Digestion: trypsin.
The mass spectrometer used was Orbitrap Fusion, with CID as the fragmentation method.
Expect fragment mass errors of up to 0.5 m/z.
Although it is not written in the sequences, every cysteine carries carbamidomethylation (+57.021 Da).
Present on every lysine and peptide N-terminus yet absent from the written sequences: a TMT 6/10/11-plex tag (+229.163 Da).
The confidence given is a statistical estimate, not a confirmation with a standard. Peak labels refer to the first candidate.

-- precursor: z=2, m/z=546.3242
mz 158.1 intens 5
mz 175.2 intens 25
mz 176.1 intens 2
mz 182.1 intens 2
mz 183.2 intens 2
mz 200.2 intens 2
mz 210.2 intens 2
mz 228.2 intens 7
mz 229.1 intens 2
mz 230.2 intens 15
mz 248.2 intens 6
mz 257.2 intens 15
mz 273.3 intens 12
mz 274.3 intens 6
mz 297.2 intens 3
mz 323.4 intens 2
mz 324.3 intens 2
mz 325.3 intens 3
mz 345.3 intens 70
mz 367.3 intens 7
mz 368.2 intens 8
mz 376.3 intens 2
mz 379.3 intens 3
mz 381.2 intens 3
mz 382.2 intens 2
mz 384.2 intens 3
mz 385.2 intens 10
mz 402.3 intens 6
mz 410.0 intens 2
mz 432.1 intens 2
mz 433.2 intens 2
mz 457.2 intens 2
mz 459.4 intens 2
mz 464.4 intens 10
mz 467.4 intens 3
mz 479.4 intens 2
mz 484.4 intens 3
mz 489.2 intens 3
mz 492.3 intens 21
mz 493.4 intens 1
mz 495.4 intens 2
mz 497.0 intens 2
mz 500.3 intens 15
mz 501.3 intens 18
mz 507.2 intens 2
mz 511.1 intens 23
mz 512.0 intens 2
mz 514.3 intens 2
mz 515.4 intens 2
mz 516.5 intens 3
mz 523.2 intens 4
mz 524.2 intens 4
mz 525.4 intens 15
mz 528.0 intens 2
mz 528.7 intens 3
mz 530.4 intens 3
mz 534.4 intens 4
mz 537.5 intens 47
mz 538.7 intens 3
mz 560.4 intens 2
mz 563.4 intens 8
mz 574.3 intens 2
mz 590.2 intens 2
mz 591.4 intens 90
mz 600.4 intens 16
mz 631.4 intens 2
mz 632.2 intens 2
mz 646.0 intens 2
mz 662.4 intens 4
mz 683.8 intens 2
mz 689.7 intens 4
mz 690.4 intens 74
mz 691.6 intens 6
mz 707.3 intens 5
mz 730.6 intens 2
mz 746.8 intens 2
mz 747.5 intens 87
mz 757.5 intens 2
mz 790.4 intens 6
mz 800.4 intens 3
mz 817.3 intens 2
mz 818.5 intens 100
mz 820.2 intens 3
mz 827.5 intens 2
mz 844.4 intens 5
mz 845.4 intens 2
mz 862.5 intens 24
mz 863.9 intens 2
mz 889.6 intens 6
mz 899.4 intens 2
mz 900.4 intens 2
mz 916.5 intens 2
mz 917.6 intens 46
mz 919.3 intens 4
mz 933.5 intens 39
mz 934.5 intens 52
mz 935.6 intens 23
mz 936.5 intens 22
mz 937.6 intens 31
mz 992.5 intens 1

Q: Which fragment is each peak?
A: 175.2 -> y1 +R, 274.3 -> y2 +V, 402.3 -> y3 +Q, 501.3 -> y4 +V, 600.4 -> y5 +V, 747.5 -> y6 +F, 345.3 -> b1 +D, 492.3 -> b2 +F, 591.4 -> b3 +V, 690.4 -> b4 +V, 818.5 -> b5 +Q, 917.6 -> b6 +V, 158.1 -> y1-17, 257.2 -> y2-17, 385.2 -> y3-17, 484.4 -> y4-17, 464.4 -> a2, 563.4 -> a3, 889.6 -> a6, 537.5 -> parent-18^2, 493.4 -> b2+i, 691.6 -> b4+i

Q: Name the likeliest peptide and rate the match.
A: DFVVQVR (99%)

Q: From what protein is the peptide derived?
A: Tyrosine specific protein phosphatases domain-containing protein (PAPYR_2723, A0ABQ8UP00), residues 96 to 102.